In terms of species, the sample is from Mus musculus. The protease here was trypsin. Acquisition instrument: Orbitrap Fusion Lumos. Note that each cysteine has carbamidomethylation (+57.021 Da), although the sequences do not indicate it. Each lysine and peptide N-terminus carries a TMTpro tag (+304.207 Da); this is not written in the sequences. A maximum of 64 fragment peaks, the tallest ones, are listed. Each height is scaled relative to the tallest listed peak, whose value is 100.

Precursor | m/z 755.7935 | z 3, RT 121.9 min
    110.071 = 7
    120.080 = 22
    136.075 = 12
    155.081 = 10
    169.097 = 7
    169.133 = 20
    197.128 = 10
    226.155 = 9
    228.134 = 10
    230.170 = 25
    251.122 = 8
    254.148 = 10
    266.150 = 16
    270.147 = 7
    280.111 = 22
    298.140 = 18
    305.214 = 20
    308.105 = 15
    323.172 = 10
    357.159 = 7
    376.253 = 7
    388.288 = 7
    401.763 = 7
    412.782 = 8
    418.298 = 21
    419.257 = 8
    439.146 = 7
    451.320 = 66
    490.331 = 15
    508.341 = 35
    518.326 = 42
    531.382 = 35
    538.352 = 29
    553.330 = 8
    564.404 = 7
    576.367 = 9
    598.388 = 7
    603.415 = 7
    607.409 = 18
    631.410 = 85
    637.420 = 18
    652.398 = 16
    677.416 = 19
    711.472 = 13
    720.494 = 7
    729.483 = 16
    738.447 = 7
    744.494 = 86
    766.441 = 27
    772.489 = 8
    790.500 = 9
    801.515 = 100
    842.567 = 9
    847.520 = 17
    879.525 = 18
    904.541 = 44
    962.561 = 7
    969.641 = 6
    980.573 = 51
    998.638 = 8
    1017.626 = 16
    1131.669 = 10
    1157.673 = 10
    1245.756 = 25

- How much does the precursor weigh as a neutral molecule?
  2264.359 Da, calculated as (m/z − 1.00728) × 3.

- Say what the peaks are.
  y1	451.320
y2	538.352
y3	637.420
y12(2+)	738.447
b1	376.253
b3	576.367
b4	677.416
b5	790.500
b6	847.520
b7	904.541
b8	1017.626
b9	1131.669
b5-H2O	772.489
internal IGG	228.134
whole tag	305.214

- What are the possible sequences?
  ATVTIGGINIAEALVSK [99%]